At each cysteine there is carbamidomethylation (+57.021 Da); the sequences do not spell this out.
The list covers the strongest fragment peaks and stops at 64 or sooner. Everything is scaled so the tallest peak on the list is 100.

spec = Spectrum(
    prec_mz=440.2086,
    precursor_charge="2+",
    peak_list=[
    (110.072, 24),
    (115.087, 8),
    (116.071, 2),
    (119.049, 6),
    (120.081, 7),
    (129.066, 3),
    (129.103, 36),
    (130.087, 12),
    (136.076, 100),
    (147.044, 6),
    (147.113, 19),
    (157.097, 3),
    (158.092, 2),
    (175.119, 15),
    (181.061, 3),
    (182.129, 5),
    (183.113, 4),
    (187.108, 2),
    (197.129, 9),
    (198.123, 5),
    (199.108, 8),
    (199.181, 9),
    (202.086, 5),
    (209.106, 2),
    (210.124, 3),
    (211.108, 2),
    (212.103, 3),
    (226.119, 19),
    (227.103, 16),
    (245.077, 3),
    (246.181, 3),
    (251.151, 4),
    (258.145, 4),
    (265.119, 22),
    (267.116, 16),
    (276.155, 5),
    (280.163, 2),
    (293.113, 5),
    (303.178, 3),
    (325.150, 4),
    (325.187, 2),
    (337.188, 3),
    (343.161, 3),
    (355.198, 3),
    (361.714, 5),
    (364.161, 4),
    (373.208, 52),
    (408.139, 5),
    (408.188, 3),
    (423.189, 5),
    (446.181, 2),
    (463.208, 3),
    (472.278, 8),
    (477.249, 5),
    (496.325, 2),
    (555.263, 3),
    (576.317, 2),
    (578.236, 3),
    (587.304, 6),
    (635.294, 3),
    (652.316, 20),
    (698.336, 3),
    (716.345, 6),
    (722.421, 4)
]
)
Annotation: y1+ at 147.11, y2+ at 276.16, y3+ at 373.21, y4+ at 472.28, y5+ at 587.30, y6+ at 716.35, b2+ at 293.11, b3+ at 408.14, y1-H2O+ at 129.10, y1-NH3+ at 130.09, y2-H2O+ at 258.15, y3-H2O+ at 355.20, y6-H2O+ at 698.34, a2+ at 265.12, internal VP at 197.13, internal PE-CO at 199.11, internal PE at 227.10, internal ED at 245.08, Y immonium at 136.08
ID: YEDVPEK
Match confidence: 0.99
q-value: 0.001
Order not fixed by the main ion series: none

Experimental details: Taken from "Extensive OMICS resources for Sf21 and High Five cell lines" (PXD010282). The study's record names Spodoptera frugiperda and Trichoplusia ni. Sample conditions: strain: Sf21; material: cells; extract: tryptic peptides, high pH reversed-phase prefractionated; method: MaxQuant Andromeda peak list, HCD FTMS. Digest: trypsin. The software merged each recognised isotope cluster into one peak at charge 1.